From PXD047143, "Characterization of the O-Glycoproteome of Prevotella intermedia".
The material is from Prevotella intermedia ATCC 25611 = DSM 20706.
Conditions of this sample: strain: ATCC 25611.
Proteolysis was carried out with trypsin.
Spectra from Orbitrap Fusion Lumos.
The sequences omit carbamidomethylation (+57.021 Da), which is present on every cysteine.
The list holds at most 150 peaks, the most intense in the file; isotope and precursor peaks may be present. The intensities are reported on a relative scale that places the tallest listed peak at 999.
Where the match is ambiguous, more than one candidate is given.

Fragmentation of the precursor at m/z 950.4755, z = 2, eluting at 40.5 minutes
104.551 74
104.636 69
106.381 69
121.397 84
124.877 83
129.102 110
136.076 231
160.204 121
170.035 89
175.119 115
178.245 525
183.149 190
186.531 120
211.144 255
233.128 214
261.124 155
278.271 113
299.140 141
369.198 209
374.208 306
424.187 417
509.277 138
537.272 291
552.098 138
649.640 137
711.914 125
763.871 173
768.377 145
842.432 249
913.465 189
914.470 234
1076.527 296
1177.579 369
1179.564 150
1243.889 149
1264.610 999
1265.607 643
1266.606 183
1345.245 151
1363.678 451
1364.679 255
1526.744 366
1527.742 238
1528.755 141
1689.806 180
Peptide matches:
  LPYYVSTYAMQTIHGR | 99%
Modifications: none
Chemical formula: C87H130N22O24S
Theoretical neutral mass: 1898.9349 Da
Mass error: +0.8 ppm
Share of listed intensity explained: 72%
Bond coverage: 10 of 15
Neutral mass: 1898.936 Da
Marked peaks:
1264.610 y(11)
1265.607 y(11) M+1
1363.678 y(12)
424.187 internal PYY
1177.579 y(10)
1526.744 y(13)
374.208 b(3)
1076.527 y(9)
537.272 b(4)
1364.679 y(12) M+1
211.144 b(2)
842.432 y(7)
1527.742 y(13) M+1
136.076 immonium Y
233.128 internal PY-28
369.198 y(3)
183.149 a(2)
913.465 y(8)
1266.606 y(11) M+2
1689.806 y(14)
763.871 y(13)^2
261.124 internal PY
1528.755 y(13) M+2
509.277 a(4)
175.119 y(1)